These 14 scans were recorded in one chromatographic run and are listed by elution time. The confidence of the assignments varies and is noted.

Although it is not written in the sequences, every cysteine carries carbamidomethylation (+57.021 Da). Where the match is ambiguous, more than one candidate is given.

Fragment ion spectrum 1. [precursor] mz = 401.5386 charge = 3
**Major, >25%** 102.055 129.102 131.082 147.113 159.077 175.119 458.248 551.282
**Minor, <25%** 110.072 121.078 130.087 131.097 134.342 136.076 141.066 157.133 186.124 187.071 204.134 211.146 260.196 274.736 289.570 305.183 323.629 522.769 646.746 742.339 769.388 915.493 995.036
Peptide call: TGEPLRDETGK
P(correct): 99%
Monoisotopic mass: 1201.5939 Da
Error: +0.1 ppm
Stretches of unproven order: P4-D7
Matched peaks:
  458.248 y_8 2+
  129.102 y_1-H2O
  159.077 b_2
  551.282 y_10 2+
  147.113 y_1
  131.082 a_2
  102.055 imm(E)
  130.087 y_1-NH3
  204.134 y_2
  187.071 int GE
  915.493 y_8
  522.769 y_9 2+
  141.066 b_2-H2O
  769.388 b_7
  211.146 int PL
  305.183 y_3
  186.124 y_2-H2O

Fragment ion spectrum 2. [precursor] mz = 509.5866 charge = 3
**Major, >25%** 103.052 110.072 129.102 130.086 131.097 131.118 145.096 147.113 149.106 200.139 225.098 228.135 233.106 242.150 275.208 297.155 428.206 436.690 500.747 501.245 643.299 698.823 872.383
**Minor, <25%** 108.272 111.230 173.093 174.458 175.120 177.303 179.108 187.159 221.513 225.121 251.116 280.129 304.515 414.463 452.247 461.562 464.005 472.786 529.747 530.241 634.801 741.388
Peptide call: IQNLSVHDDDDKK
P(correct): 90%
Monoisotopic mass: 1525.7372 Da
Error: +0.5 ppm
Stretches of unproven order: I1-Q2, N3-L4, S5-V6, H7-D11
Matched peaks:
  129.102 y_1-H2O
  242.150 b_2
  275.208 y_2
  147.113 y_1
  698.823 y_12-NH3 2+
  110.072 imm(H)
  643.299 y_11 2+
  872.383 y_7
  436.690 y_7 2+
  130.086 y_1-NH3
  452.247 b_4-NH3
  225.121 b_2-NH3
  529.747 y_9 2+
  634.801 y_11-NH3 2+

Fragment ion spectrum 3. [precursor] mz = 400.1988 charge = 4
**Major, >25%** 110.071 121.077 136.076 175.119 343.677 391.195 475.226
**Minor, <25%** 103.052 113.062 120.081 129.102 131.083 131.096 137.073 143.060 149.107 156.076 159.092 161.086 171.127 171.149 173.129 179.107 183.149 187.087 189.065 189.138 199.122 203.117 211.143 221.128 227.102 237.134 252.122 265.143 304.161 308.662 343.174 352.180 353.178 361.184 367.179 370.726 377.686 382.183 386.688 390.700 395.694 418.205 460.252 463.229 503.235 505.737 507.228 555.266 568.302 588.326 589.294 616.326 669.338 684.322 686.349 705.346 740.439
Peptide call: HVEHISSYGLGNER
P(correct): 99%
Monoisotopic mass: 1596.7645 Da
Error: +1.0 ppm
Stretches of unproven order: H1-V2, E3-H4, Y8-G9
Matched peaks:
  475.226 y_4
  136.076 imm(Y)
  175.119 y_1
  391.195 int YGLG
  110.071 imm(H)
  386.688 b_7-H2O 2+
  505.737 b_9 2+
  503.235 b_4
  352.180 b_6 2+
  395.694 b_7 2+
  304.161 y_2
  418.205 y_3
  343.174 b_6-H2O 2+
  237.134 b_2
  252.122 b_4 2+
  308.662 b_5 2+
  616.326 b_5
  588.326 a_5

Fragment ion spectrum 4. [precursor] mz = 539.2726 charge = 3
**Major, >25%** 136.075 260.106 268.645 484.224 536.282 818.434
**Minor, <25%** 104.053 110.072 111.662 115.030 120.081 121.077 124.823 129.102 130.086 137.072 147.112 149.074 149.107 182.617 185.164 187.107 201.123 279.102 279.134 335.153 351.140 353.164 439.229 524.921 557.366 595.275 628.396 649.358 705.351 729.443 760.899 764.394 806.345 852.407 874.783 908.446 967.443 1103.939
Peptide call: KEHAELGSDLPYTR
P(correct): 90%
Monoisotopic mass: 1614.8002 Da
Error: -2.6 ppm
Stretches of unproven order: K1-E5, G7-S8, Y12-R14
Matched peaks:
  536.282 y_4
  268.645 y_4 2+
  484.224 b_9 2+
  136.075 imm(Y)
  967.443 b_9
  439.229 y_3
  908.446 y_8
  649.358 y_5
  852.407 b_8
  764.394 y_6
  595.275 b_5
  110.072 imm(H)

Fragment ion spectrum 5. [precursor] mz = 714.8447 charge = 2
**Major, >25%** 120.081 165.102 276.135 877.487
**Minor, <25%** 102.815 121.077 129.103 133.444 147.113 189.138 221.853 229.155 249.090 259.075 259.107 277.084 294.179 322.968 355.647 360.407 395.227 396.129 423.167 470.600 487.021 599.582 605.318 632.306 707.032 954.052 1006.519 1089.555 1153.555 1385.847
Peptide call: FQM(+15.99)EPNTGITFK
P(correct): 99%
Monoisotopic mass: 1427.6755 Da
Error: -0.5 ppm
Stretches of unproven order: F1-Q2, P5-I9
Matched peaks:
  120.081 imm(F)
  877.487 y_8
  276.135 b_2
  1153.555 y_10
  1089.555 y_10-CH4SO
  395.227 y_3
  259.107 b_2-NH3
  1006.519 y_9
  423.167 b_3
  259.075 int M(+15.99)E-H2O
  129.103 y_1-H2O
  294.179 y_2
  632.306 y_11-H2O 2+
  147.113 y_1
  277.084 int M(+15.99)E
  249.090 int M(+15.99)E-CO

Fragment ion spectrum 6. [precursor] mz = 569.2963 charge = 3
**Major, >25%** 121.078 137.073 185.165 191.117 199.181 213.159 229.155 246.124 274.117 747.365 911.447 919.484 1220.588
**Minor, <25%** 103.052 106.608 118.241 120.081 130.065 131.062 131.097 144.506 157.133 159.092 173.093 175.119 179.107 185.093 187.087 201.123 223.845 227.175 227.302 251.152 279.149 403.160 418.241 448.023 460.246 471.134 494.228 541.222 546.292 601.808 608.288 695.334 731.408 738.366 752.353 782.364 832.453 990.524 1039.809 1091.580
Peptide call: VLSWETASTAEIKDR
P(correct): 99%
Monoisotopic mass: 1704.8683 Da
Error: -0.7 ppm
Stretches of unproven order: V1-L2, S3-E5, A10-I12, K13-D14
Matched peaks:
  185.165 a_2
  213.159 b_2
  747.365 y_13 2+
  919.484 y_8
  175.119 y_1
  1091.580 y_10
  546.292 y_10 2+
  159.092 imm(W)
  601.808 y_11-H2O 2+
  418.241 y_3
  832.453 y_7
  990.524 y_9
  460.246 y_8 2+
  403.160 int SWE
  695.334 y_12-NH3 2+
  731.408 y_6
  738.366 y_13-H2O 2+

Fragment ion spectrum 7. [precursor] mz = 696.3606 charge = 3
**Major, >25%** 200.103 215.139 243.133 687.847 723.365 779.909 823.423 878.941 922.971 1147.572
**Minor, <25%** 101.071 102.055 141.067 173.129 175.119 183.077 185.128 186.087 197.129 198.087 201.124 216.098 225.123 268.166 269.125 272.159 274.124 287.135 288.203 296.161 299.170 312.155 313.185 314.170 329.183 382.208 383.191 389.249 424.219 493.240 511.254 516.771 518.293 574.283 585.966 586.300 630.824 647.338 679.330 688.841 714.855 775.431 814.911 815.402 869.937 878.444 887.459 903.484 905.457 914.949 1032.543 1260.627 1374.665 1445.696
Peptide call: ELAQSLANLDEQKEETLR
P(correct): 99%
Monoisotopic mass: 2086.0542 Da
Error: +2.7 ppm
Stretches of unproven order: E1-L2
Matched peaks:
  215.139 a_2
  823.423 y_14 2+
  723.365 y_12 2+
  200.103 int AQ
  243.133 b_2
  922.971 y_16 2+
  687.847 y_11 2+
  779.909 y_13 2+
  878.941 y_15-NH3 2+
  1147.572 y_9
  647.338 y_5
  630.824 y_10 2+
  296.161 b_3-H2O
  887.459 y_15 2+
  1032.543 y_8
  101.071 imm(Q)
  225.123 b_2-H2O
  574.283 y_9 2+
  313.185 int LAQ
  518.293 y_4
  201.124 int SL
  287.135 int AQS
  878.444 y_15-H2O 2+
  775.431 y_6
  175.119 y_1
  903.484 y_7
  173.129 int SL-CO
  186.087 int AN
  389.249 y_3
  1260.627 y_10
  424.219 b_4-H2O
  814.911 y_14-NH3 2+
  299.170 int LAN
  516.771 y_8 2+
  314.170 b_3
  198.087 int QS-H2O
  714.855 y_12-NH3 2+
  269.125 int AQS-H2O
  511.254 b_5-H2O
  272.159 int SLA
  102.055 a_1
  288.203 y_2
  679.330 y_11-NH3 2+
  216.098 int QS
  329.183 int QSL
  185.128 int LA

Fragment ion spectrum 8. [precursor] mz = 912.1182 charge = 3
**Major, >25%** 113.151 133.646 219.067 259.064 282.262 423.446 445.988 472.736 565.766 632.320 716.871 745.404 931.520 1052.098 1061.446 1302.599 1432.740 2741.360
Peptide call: LRGEAM(+15.99)QAAADATPSAM(+15.99)VSVIGLDAEK
P(correct): 60%
Matched peaks:
  716.871 y_14 2+
  1302.599 b_13
  1432.740 y_14
  472.736 b_9 2+
  565.766 b_11 2+
  931.520 y_9
  632.320 y_6
  745.404 y_7

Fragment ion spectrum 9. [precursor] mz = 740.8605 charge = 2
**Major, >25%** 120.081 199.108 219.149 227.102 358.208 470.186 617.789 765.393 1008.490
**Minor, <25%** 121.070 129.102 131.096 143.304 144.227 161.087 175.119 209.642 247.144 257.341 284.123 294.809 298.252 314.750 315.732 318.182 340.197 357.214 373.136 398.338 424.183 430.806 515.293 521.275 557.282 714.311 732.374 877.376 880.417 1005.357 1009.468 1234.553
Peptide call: FVPEGADPFYPGGK
P(correct): 90%
Monoisotopic mass: 1479.7034 Da
Error: +2.0 ppm
Stretches of unproven order: F1-V2, P3-A6, P8-F9, P11-K14
Matched peaks:
  358.208 y_4
  765.393 y_7
  617.789 y_12 2+
  219.149 a_2
  227.102 int PE
  470.186 int PEGAD
  120.081 imm(F)
  199.108 int PE-CO
  247.144 b_2
  880.417 y_8
  284.123 int PEG
  521.275 y_5
  373.136 int EGAD
  129.102 y_1-H2O
  340.197 y_4-H2O

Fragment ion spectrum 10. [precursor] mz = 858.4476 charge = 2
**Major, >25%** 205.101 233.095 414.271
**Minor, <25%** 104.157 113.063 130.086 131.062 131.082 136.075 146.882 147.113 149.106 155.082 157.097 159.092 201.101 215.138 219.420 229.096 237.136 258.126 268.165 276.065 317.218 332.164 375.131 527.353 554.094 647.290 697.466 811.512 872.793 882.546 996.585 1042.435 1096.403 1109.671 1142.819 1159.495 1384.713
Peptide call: TMVDCLNANGILPGIK
P(correct): 50%
Not ruled out: TMVDCLNANGIIPGIK (50%)
These differ only by I and L, which have the same mass.
Matched peaks under the best match:
  414.271 y_4
  233.095 b_2
  205.101 a_2
  996.585 y_10
  527.353 y_5
  1384.713 y_13
  317.218 y_3
  268.165 int LPG
  882.546 y_9
  1109.671 y_11
  697.466 y_7
  811.512 y_8
  147.113 y_1
  155.082 int PG
  276.065 int DC
  375.131 int VDC
  332.164 b_3
  130.086 y_1-NH3

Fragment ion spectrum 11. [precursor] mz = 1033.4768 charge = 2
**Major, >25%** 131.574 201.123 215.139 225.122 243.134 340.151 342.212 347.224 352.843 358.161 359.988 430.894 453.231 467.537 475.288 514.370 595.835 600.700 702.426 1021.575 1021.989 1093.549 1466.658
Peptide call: EIDLEDEEDFENIQSLK
P(correct): 90%
Monoisotopic mass: 2064.9375 Da
Error: +0.7 ppm
Stretches of unproven order: E1-I2, L4-E5, D6-E8, D9-E11, N12-I13, S15-K17
Matched peaks:
  340.151 b_3-H2O
  358.161 b_3
  475.288 y_4
  215.139 a_2
  225.122 b_2-H2O
  1466.658 y_12
  702.426 y_6
  201.123 int SL
  347.224 y_3
  1093.549 y_9
  453.231 b_4-H2O
  243.134 b_2

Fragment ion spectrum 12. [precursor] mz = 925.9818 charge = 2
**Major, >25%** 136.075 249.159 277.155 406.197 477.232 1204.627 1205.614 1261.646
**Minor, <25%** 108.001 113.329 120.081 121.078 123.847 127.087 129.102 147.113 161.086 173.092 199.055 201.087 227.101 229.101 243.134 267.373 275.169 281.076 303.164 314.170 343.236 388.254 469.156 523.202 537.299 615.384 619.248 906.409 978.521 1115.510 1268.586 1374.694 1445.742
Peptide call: YIEAIGPESFENLIQK
P(correct): 99%
Monoisotopic mass: 1849.9462 Da
Error: +1.5 ppm
Stretches of unproven order: Y1-I2, P7-E8, S9-E11, N12-L13
Matched peaks:
  1261.646 y_11
  249.159 a_2
  477.232 b_4
  277.155 b_2
  136.075 imm(Y)
  1204.627 y_10
  406.197 b_3
  314.170 int IEA
  201.087 int EA
  978.521 y_8
  615.384 y_5
  120.081 imm(F)
  275.169 y_2
  243.134 int IE
  1445.742 y_13
  173.092 int EA-CO
  388.254 y_3
  227.101 int PE
  147.113 y_1
  129.102 y_1-H2O

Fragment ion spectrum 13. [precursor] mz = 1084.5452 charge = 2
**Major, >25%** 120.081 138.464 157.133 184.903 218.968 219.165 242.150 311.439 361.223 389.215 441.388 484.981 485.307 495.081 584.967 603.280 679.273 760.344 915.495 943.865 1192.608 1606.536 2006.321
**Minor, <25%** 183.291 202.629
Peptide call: AIGFIDDMINYSSANAPLQK
P(correct): 90%
Monoisotopic mass: 2167.0620 Da
Error: +6.4 ppm
Stretches of unproven order: A1-G3, I5-I9, N10-Y11, S12-A16, P17-K20
Matched peaks:
  485.307 y_4
  361.223 a_4
  915.495 y_9
  242.150 b_3
  389.215 b_4
  1192.608 y_11
  120.081 imm(F)
  157.133 a_2

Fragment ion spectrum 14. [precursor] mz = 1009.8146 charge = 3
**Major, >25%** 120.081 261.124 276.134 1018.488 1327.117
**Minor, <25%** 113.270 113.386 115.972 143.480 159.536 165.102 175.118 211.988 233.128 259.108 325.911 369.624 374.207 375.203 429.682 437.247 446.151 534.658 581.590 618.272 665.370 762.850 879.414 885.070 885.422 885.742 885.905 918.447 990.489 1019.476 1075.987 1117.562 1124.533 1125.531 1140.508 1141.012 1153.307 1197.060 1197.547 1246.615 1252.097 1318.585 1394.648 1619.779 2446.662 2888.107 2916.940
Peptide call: FQVPYLEDPNTGAAMFESHDIVEYVR
P(correct): 90%
Monoisotopic mass: 3026.4120 Da
Error: +3.3 ppm
Stretches of unproven order: F1-Q2, P4-Y5, P9-A14, M15-F16, S18-I21, V22-E23, Y24-V25
Matched peaks:
  276.134 b_2
  120.081 imm(F)
  1018.488 y_18 2+
  1327.117 y_23 2+
  261.124 int PY
  618.272 int PYLED
  259.108 b_2-NH3
  233.128 int PY-CO
  1141.012 y_20 2+ isotope
  375.203 b_3
  1197.060 y_21 2+
  1075.987 y_19 2+
  1140.508 y_20 2+
  374.207 int PYL
  175.118 y_1
  762.850 y_12 2+
  1117.562 y_9
  1246.615 y_10
  665.370 y_5
  1318.585 y_23-NH3 2+
  437.247 y_3

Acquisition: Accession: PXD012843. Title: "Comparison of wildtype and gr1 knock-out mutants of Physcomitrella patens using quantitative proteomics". This sample is of Physcomitrium patens origin. The sample: material: protonema; treatment: high light; time: 1 h; mixed genotypes: wild type background (plastid roGFP2 sensor line) and gr1 knockout. Peptides were generated by digestion with trypsin. Instrument: Q Exactive; fragmentation: HCD.